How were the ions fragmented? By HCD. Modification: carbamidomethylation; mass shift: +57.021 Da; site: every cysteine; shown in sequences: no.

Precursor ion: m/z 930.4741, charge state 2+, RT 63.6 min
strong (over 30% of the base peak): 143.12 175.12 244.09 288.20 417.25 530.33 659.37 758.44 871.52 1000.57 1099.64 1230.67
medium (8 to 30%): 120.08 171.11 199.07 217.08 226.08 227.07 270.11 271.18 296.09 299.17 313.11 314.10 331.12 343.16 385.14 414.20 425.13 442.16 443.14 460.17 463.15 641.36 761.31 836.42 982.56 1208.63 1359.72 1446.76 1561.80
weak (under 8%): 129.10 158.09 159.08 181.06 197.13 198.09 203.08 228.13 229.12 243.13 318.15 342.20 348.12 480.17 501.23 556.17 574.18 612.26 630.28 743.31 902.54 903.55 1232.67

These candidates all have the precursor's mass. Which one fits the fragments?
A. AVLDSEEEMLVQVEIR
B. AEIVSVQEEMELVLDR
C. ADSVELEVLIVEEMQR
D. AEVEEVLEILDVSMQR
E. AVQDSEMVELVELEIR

The answer is E. The number of matched b and y ions is 4 for A, 1 for B, 1 for C, 1 for D and 18 for E.

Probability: 99%
Ion assignments: 1000.57: y8; 288.20: y2; 659.37: y5; 758.44: y6; 1099.64: y9; 871.52: y7; 530.33: y4; 244.09: internal QD; 1230.67: y10; 143.12: a2; 175.12: y1; 417.25: y3; 171.11: b2; 1359.72: y11; 982.56: y8-H2O; 199.07: internal SE-H2O; 313.11: internal QDS-H2O; 331.12: internal QDS; 299.17: b3; 1446.76: y12; 836.42: y14-H2O^2+; 414.20: b4; 217.08: internal SE; 641.36: y5-H2O; 271.18: a3; 343.16: internal VQD; 761.31: b7; 463.15: internal DSEM; 460.17: internal QDSE; 342.20: internal VEL; 228.13: internal VQ; 348.12: internal SEM; 243.13: internal EL; 612.26: b6-H2O; 630.28: b6; 743.31: b7-H2O; 229.12: internal VE; 158.09: y1-NH3; 501.23: b5